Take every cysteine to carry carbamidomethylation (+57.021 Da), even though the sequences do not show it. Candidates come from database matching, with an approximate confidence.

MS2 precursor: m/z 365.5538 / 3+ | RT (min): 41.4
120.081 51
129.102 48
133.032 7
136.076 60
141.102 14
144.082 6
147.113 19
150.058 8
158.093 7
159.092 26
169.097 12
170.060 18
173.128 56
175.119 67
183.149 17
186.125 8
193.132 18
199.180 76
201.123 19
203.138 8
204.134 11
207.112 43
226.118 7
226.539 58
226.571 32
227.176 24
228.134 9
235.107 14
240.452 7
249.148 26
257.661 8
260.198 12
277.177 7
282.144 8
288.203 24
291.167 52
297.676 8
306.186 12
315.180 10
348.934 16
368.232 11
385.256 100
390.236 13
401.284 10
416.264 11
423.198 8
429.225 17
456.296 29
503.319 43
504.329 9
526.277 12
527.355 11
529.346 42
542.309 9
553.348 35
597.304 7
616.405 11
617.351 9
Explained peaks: [(385.256, "y(3)+"), (175.119, "y(1)+"), (553.348, "y(5)+"), (456.296, "y(4)+"), (159.092, "immonium W"), (288.203, "y(2)+"), (193.132, "y(3)++"), (429.225, "b(3)+"), (368.232, "y(3)-NH3+"), (315.180, "b(2)+"), (542.309, "b(4)+"), (158.093, "b(2)++"), (277.177, "y(5)++")]
Match: WKNIPAPIR - 0.80 or WKNIPAPLR - 0.15
Measured neutral mass: 1093.640 Da

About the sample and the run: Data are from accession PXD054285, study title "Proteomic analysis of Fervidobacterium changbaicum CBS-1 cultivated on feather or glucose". Organism: Fervidobacterium changbaicum. Comparative shotgun proteomics of the thermophilic bacterium Fervidobacterium changbaicum CBS-1 grown anaerobically on chicken feather or glucose as sole carbon source. Cellular proteome and exoproteome were analysed to find enzymes involved in feather keratin degradation. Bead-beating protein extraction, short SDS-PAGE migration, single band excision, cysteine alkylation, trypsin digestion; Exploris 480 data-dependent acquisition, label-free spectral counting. Conditions of this sample: strain: CBS-1; genome: CP026721. Peptides were generated by digestion with trypsin. The spectra were recorded on Orbitrap Exploris 480.